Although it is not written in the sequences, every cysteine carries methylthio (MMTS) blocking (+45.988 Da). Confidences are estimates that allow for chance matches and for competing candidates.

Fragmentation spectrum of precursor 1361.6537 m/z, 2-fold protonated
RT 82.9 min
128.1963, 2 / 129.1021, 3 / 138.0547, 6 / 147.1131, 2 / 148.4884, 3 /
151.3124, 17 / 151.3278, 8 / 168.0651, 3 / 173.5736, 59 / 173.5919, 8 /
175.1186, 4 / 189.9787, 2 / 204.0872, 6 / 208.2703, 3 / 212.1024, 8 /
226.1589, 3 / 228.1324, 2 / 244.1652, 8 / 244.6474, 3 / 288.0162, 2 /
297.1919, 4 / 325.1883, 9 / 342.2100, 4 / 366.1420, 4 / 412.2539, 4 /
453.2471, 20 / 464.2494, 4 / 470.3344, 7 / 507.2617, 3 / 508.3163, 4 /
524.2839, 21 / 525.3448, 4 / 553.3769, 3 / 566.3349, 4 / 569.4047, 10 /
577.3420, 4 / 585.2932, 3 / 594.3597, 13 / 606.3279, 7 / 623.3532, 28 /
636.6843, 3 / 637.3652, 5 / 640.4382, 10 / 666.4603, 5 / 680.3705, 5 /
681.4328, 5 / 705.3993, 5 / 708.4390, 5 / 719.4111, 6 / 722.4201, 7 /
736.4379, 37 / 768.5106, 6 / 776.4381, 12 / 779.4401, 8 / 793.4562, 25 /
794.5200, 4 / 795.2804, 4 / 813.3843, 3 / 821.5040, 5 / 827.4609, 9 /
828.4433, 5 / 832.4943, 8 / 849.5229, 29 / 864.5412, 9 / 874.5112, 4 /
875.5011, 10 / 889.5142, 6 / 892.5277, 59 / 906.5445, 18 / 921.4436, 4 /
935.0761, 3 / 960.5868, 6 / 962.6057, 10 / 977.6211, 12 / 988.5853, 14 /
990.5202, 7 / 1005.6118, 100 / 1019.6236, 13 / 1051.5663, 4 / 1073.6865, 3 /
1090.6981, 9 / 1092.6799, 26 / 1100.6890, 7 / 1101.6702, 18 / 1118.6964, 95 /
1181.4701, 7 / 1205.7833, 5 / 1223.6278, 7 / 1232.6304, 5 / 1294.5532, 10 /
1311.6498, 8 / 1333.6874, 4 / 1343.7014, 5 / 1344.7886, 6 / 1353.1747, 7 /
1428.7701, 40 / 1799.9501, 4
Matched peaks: 175.1186 (y1+ +R); 827.4609 (y6+); 990.5202 (y7+ +Y); 1232.6304 (y9+ +LE); 1428.7701 (y11+ +PV); 1799.9501 (y14+ +EEI); 795.2804 (b7+); 1181.4701 (b10+ +KEE); 1294.5532 (b11+ +I)
Best hit: CQFGPTDKEEIPVLEYPLQQWR
Probability: 90%
Modified residues: only the fixed ones
Precursor mass error: -0.1 ppm
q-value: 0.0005
Source protein: Peroxisomal acyl-coenzyme A oxidase 3 (Acox3, Q9EPL9)
Location: 334-355
Stretches of unproven order: C1-D7, P12-V13, L14-E15, P17-W21

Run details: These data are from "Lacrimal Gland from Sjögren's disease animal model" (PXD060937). Taxonomy: Mus musculus. Sample details: material: lacrimal gland; strain: BALB/c; health: healthy control; time: 38 weeks of age; extract: urea lysate, S-Trap tryptic digest. Enzyme: trypsin. Spectra from Orbitrap Fusion ETD, fragmentation method HCD.